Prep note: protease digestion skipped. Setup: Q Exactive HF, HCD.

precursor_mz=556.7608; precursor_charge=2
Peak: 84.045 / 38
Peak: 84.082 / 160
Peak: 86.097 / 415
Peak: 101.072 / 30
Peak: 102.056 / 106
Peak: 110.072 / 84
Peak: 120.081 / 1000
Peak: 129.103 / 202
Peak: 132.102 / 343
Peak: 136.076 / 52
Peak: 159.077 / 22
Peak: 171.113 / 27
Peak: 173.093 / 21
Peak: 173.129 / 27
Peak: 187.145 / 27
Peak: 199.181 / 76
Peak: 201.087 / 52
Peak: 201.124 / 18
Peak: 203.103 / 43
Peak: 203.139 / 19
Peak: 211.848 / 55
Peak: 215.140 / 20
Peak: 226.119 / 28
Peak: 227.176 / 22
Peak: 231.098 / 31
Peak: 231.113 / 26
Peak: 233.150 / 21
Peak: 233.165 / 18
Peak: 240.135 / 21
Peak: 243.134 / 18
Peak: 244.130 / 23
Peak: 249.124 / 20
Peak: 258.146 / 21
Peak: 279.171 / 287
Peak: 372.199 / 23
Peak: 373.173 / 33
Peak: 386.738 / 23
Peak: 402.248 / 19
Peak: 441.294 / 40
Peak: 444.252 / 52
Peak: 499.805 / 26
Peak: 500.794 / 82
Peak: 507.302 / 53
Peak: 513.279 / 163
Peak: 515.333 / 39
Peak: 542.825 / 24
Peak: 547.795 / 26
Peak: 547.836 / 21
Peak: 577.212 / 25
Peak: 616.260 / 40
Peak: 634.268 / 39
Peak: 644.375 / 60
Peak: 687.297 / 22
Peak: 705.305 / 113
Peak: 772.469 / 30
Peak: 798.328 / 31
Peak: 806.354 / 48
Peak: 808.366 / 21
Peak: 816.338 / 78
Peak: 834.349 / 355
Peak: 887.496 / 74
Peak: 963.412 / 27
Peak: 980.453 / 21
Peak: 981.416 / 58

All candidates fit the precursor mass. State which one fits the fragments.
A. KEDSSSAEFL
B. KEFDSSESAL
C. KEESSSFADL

KEDSSSAEFL, choice A. How many b and y ions match? 8 for A, 4 for B and 3 for C.

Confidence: 0.99
Annotation:
imm. E-H2O	84.05
imm. K-NH3	84.08
imm. L/I	86.10
imm. E	102.06
imm. F	120.08
y1	132.10
int. SA	159.08
int. AE-CO	173.09
int. AE	201.09
b2-H2O	240.14
b2	258.15
y2	279.17
b3	373.17
b6-H2O	616.26
b6	634.27
b7-H2O	687.30
b7	705.31
a8	806.35
b8-H2O	816.34
b8	834.35
b9-H2O	963.41
b9	981.42